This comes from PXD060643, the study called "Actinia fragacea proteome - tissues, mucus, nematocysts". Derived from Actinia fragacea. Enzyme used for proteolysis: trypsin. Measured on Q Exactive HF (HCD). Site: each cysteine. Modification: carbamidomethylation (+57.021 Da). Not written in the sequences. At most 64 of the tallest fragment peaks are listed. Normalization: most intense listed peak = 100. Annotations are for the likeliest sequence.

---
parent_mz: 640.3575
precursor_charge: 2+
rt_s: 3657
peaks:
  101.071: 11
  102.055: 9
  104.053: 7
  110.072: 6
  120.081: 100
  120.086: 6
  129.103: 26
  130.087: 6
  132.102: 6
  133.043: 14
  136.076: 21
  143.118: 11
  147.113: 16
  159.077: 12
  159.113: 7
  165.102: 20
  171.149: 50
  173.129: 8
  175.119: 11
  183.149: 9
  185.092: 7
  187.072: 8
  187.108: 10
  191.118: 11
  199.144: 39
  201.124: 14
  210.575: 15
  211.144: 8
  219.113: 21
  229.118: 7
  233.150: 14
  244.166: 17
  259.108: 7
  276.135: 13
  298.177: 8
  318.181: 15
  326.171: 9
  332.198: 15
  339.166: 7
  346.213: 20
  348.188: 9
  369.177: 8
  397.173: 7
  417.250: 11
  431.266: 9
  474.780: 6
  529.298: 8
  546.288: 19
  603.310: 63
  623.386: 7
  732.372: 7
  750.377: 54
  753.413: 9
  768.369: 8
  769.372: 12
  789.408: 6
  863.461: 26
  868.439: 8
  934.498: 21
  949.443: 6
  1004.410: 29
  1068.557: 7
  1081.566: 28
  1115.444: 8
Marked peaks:
* 120.081 = imm F
* 603.310 = y7+
* 750.377 = y8+
* 171.149 = a2+
* 199.144 = b2+
* 1081.566 = y11+
* 129.103 = y1-H2O+
* 863.461 = y9+
* 219.113 = FA internal
* 934.498 = y10+
* 346.213 = b3+
* 546.288 = y6+
* 147.113 = y1+
* 332.198 = FAL internal
* 318.181 = VFA internal
* 159.077 = TG internal
* 191.118 = FA-CO internal
* 417.250 = b4+
* 187.108 = y2-NH3+
* 431.266 = VFAL internal
* 348.188 = y4+
* 732.372 = y8-H2O+
* 130.087 = y1-NH3+
Top hit: VVFALFGPTGSGK, 99%
Modifications: none | Calculated monoisotopic mass: 1278.6972 Da | Precursor error: +2.5 ppm | Matched intensity: 59% | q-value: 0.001 | Measured neutral mass: 1278.700 Da | Residues the ladder does not order: P8-T9, G10-G12